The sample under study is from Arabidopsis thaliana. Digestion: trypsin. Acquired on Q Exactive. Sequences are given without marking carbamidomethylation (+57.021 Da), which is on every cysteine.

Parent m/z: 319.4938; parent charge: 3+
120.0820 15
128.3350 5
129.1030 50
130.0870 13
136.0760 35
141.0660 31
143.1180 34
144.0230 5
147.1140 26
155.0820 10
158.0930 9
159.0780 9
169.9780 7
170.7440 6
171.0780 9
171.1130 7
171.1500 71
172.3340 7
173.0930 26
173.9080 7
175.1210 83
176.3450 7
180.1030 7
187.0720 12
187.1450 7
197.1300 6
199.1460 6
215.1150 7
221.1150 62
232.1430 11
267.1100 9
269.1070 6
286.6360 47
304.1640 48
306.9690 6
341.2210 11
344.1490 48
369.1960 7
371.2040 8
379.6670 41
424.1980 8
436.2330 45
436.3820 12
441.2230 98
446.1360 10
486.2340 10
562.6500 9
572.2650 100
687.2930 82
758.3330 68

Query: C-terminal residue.
It is arginine (R).

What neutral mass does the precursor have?
955.460 Da, found by subtracting 1.00728 from the m/z and multiplying the difference by 3.

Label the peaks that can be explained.
y1 +R 175.1210; y2 +E 304.1640; y3 +H 441.2230; y3^2+ 221.1150; y4 +M 572.2650; y4^2+ 286.6360; y5 +D 687.2930; y5^2+ 344.1490; y6 +A 758.3330; y6^2+ 379.6670; b2 +VV 199.1460; y1-NH3 158.0930; y3-NH3 424.1980; a2 171.1500; internal VA-CO 143.1180; internal AD-CO 159.0780; internal VA 171.1130; internal AD 187.0720; internal HE 267.1100; internal MH 269.1070

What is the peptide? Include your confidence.
  VVADMHER, confident

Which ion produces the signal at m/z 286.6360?
The m/z 286.6360 peak is y4^2+, meaning the last 4 residues (MHER), charge 2+.